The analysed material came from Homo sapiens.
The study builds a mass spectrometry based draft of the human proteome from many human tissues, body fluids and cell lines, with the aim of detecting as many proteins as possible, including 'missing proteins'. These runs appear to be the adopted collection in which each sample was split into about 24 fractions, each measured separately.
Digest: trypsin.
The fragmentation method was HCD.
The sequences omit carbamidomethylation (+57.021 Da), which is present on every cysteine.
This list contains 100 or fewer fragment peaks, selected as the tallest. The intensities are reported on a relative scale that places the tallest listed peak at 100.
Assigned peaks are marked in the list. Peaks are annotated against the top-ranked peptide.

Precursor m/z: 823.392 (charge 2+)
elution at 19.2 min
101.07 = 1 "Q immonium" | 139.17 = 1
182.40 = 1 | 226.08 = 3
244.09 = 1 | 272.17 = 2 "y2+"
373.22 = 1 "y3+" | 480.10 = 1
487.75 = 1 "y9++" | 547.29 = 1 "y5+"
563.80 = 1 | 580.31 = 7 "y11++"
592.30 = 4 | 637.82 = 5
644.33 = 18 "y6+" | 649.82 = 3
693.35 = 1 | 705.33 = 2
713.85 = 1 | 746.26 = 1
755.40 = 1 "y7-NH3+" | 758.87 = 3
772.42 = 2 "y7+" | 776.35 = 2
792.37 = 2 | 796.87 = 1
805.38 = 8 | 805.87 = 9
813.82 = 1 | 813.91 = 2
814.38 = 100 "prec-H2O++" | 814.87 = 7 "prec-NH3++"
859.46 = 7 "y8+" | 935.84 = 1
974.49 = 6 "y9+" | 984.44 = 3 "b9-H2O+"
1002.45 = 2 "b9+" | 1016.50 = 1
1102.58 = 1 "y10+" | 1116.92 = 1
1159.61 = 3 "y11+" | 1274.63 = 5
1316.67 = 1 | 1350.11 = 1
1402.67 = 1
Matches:
1. [Carbamyl]-SNQNGKDSKPSSTPR [90%]
Modifications: carbamylation on the N-terminus
Calculated mass: 1644.7816 Da
Bond coverage: 9 of 14
From protein: Nucleophosmin (NPM1, P06748)
Protein positions: 207-221
Measured neutral mass: 1644.769 Da
Residues whose order the peaks leave open: S1-N4, P14-R15